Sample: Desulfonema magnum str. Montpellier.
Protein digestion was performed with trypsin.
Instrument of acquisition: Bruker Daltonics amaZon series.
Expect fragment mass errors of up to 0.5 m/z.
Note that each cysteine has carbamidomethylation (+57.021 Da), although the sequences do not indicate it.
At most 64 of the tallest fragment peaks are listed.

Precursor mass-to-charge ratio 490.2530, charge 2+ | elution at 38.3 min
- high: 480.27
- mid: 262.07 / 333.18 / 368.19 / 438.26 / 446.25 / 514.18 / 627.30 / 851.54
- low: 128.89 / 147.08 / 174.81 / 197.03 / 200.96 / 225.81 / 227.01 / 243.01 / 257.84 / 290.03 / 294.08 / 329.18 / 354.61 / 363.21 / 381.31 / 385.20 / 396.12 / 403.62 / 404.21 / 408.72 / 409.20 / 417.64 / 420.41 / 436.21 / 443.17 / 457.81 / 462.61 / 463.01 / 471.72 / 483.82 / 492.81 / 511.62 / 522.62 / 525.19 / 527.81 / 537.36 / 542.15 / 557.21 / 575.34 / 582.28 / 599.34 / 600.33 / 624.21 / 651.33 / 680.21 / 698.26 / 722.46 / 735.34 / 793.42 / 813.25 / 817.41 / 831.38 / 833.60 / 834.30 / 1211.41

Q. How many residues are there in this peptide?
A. 10 residues in total.

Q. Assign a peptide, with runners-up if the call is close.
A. GAEANVGSFK
P(correct): 99%

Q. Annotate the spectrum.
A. 147.08 y(1), 294.08 y(2), 381.31 y(3), 438.26 y(4), 537.36 y(5), 651.33 y(6), 722.46 y(7), 851.54 y(8), 329.18 b(4), 542.15 b(6), 599.34 b(7), 525.19 b(6)-17, 582.28 b(7)-17, 514.18 a(6)